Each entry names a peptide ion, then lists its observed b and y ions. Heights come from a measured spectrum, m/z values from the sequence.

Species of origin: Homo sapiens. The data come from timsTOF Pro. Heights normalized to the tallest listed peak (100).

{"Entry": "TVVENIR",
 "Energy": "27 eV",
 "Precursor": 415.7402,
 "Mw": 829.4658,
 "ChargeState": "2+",
 "mz": [201.123, 288.203, 402.246, 531.289, 543.277, 630.357, 729.425],
 "intensity": [61, 53, 73, 98, 68, 100, 52],
 "annotation": ["b2", "y2", "y3", "y4", "b5", "y5", "y6"]}

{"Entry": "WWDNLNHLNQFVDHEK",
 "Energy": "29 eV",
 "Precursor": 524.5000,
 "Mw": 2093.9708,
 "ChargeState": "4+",
 "mz": [413.214, 528.241, 597.278, 627.310, 633.815, 690.836, 747.378, 774.378, 784.376, 829.363, 861.913, 902.437, 1016.480, 1079.506, 1266.623],
 "intensity": [28, 27, 39, 100, 49, 57, 58, 38, 22, 52, 28, 24, 51, 13, 21],
 "annotation": ["y3", "y4", "b9++", "y5", "y10++", "y11++", "y12++", "y6", "b12++", "b6", "y14++", "y7", "y8", "b8", "y10"]}

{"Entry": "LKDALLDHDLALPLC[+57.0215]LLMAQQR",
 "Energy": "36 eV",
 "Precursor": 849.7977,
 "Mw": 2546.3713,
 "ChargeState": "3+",
 "mz": [242.186, 303.178, 428.250, 431.236, 502.273, 510.260, 541.334, 566.802, 603.330, 615.328, 633.314, 659.872, 671.870, 746.398, 764.940, 859.482, 889.974, 958.040, 1004.029, 1019.513, 1021.531, 1023.560, 1059.078, 1096.090, 1132.597, 1134.615, 1153.603, 1229.649, 1318.737, 1413.771],
 "intensity": [56, 43, 62, 60, 40, 49, 22, 55, 76, 100, 60, 58, 57, 50, 63, 40, 70, 35, 88, 62, 44, 42, 51, 10, 35, 27, 36, 55, 46, 41],
 "annotation": ["b2", "y2", "b4", "y3", "y4", "y8++", "b5", "y9++", "b11++", "y10++", "y5", "b12++", "y11++", "y6", "b14++", "y7", "y15++", "b17++", "y17++", "y8", "b9", "b18++", "b19++", "y19++", "y9", "b10", "y20++", "y10", "b12", "y12"]}

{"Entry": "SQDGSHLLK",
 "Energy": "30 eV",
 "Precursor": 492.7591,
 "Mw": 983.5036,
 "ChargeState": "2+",
 "mz": [597.372, 612.237, 654.393, 725.321, 769.420],
 "intensity": [76, 76, 71, 60, 100],
 "annotation": ["y5", "b6", "y6", "b7", "y7"]}

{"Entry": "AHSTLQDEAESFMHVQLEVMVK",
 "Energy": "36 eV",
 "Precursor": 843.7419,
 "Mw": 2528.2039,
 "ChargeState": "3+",
 "mz": [209.103, 377.222, 397.183, 476.290, 477.220, 510.267, 541.741, 541.805, 607.325, 638.326, 724.375, 753.353, 792.841, 824.415, 842.375, 846.475, 882.395, 906.404, 945.544, 953.432, 1027.468, 1067.021, 1077.002, 1082.475, 1082.603, 1117.545, 1142.522, 1161.061, 1169.507, 1213.643, 1316.575, 1447.744, 1584.675, 1647.823],
 "intensity": [79, 23, 71, 41, 97, 79, 55, 71, 78, 64, 99, 59, 89, 96, 31, 81, 51, 82, 100, 65, 65, 9, 70, 57, 62, 91, 88, 41, 38, 70, 66, 50, 8, 43],
 "annotation": ["b2", "y3", "b4", "y4", "b9++", "b5", "b10++", "y9++", "y10++", "b6", "y12++", "b7", "b14++", "y14++", "b15++", "y7", "b8", "b16++", "y8", "b9", "b18++", "y18++", "b19++", "b10", "y9", "y19++", "b20++", "y20++", "b11", "y10", "b12", "y12", "b14", "y14"]}

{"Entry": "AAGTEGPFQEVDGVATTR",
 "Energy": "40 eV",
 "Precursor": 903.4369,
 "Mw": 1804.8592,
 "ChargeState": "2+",
 "mz": [301.151, 377.214, 448.251, 604.341, 719.368, 859.394, 947.479, 1075.538, 1663.792],
 "intensity": [18, 80, 91, 20, 100, 77, 61, 69, 50],
 "annotation": ["b4", "y3", "y4", "y6", "y7", "b9", "y9", "y10", "y16"]}

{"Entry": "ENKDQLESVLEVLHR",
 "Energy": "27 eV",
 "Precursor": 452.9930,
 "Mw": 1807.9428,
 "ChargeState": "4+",
 "mz": [312.178, 372.188, 425.262, 476.782, 487.215, 524.330, 653.373, 766.457, 840.457, 865.525, 1081.600],
 "intensity": [72, 82, 83, 94, 94, 100, 97, 86, 71, 93, 45],
 "annotation": ["y2", "b3", "y3", "y8++", "b4", "y4", "y5", "y6", "y14++", "y7", "y9"]}

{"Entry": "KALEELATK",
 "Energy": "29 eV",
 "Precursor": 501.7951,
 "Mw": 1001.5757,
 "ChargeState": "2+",
 "mz": [248.160, 319.198, 571.309, 690.367, 803.451, 856.477, 874.488],
 "intensity": [100, 69, 87, 72, 72, 58, 74],
 "annotation": ["y2", "y3", "b5", "y6", "y7", "b8", "y8"]}

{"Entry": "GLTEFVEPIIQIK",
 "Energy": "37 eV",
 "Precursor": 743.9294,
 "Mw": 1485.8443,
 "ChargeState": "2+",
 "mz": [501.340, 647.340, 711.476, 840.519, 939.587, 1086.656, 1215.698, 1227.662],
 "intensity": [50, 64, 59, 35, 100, 73, 59, 41],
 "annotation": ["y4", "b6", "y6", "y7", "y8", "y9", "y10", "b11"]}

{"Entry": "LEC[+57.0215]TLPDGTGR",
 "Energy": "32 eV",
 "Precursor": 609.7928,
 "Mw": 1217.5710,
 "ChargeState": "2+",
 "mz": [390.210, 504.212, 602.289, 617.296, 715.373, 816.421, 976.452, 1105.494],
 "intensity": [36, 34, 100, 24, 28, 37, 21, 16],
 "annotation": ["y4", "b4", "y6", "b5", "y7", "y8", "y9", "y10"]}

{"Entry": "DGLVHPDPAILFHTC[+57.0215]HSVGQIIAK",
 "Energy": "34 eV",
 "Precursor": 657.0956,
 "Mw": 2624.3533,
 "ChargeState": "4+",
 "mz": [218.150, 286.140, 451.722, 508.264, 522.267, 607.322, 629.398, 675.851, 728.466, 734.347, 749.385, 805.927, 815.499, 831.400, 862.469, 897.988, 902.437, 946.514, 1004.028, 1015.521, 1091.529, 1128.605],
 "intensity": [27, 61, 98, 48, 41, 59, 52, 64, 81, 28, 80, 100, 86, 46, 34, 37, 75, 46, 66, 31, 67, 30],
 "annotation": ["y2", "b3", "b9++", "b10++", "b5", "y11++", "y6", "y12++", "y7", "b7", "y13++", "y14++", "y8", "b8", "y15++", "y16++", "b9", "y17++", "y18++", "b10", "b20++", "b11"]}

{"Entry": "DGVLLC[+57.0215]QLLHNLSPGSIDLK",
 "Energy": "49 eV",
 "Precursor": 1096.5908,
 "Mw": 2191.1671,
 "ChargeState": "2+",
 "mz": [272.124, 632.361, 658.323, 729.414, 816.446, 899.466, 1043.573, 1180.632, 1263.651, 1406.800, 1463.767],
 "intensity": [100, 92, 37, 54, 30, 47, 44, 30, 34, 46, 47],
 "annotation": ["b3", "y6", "b6", "y7", "y8", "b8", "y10", "y11", "b11", "y13", "b13"]}